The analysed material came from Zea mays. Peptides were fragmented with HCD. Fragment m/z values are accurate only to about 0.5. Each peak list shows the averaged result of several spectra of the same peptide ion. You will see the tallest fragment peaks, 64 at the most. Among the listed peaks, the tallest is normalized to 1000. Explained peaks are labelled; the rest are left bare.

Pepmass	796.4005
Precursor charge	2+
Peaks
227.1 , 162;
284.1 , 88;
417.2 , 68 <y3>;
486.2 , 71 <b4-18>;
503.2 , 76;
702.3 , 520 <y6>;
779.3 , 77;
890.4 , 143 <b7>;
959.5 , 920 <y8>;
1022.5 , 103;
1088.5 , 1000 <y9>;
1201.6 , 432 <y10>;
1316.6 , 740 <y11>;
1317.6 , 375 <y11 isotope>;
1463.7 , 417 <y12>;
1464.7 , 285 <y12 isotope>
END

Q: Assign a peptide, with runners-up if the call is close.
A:
1. KFDIEAWMPGLER	99%

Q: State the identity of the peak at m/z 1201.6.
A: The peak at m/z 1201.6 is the ion y10, which here means the last 10 residues (IEAWMPGLER), charge 1+.

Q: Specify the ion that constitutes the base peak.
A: The signal at m/z 1088.5 is annotated y9: the last 9 residues (EAWMPGLER), charge 1+.

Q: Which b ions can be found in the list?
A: b7.

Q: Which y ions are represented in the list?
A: y3, y6, y8, y9, y10, y11 and y12.